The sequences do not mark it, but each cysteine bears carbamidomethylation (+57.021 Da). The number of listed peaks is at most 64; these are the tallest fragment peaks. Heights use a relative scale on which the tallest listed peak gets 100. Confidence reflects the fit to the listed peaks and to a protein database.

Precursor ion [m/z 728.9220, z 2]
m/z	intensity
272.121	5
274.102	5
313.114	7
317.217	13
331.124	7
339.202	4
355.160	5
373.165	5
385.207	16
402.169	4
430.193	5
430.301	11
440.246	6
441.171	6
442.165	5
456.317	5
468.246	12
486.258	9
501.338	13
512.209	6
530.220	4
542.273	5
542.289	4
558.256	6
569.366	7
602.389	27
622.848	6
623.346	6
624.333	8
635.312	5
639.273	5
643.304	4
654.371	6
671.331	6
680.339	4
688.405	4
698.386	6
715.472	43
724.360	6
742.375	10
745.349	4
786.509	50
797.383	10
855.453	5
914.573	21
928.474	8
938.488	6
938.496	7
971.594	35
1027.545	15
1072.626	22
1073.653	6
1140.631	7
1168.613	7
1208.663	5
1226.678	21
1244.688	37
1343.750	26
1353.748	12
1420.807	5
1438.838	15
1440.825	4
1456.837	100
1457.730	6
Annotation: 317.217 -> y3 +VAK, 430.301 -> y4 +I, 501.338 -> y5 +A, 602.389 -> y6 +T, 715.472 -> y7 +L, 786.509 -> y8 +A, 914.573 -> y9 +Q, 971.594 -> y10 +G, 1072.626 -> y11 +T, 1244.688 -> y13 +GD, 622.848 -> y13++, 1343.750 -> y14 +V, 385.207 -> b4, 486.258 -> b5 +T, 671.331 -> b7 +GQ, 742.375 -> b8 +A, 855.453 -> b9 +L, 1027.545 -> b11 +TA, 1140.631 -> b12 +I, 1226.678 -> y13-H2O, 468.246 -> b5-H2O, 724.360 -> b8-H2O, 938.496 -> b10-H2O, 1456.837 -> prec, 274.102 -> internal GDT, 331.124 -> internal GDTG, 623.346 -> y13++ iso1
Best match: LVGDTGQALTAIVAK
Estimated confidence: 99%
Molecular formula: C64H113N17O21 | Share of listed intensity explained: 71% | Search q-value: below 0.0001 | Observed mass: 1455.829 Da | Stretches of unproven order: G3-D4, V13-K15

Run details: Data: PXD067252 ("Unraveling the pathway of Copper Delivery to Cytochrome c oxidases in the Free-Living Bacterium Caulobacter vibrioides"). Source organism: Caulobacter vibrioides NA1000. Protein cleavage by trypsin. Mass spectrometer: timsTOF Pro.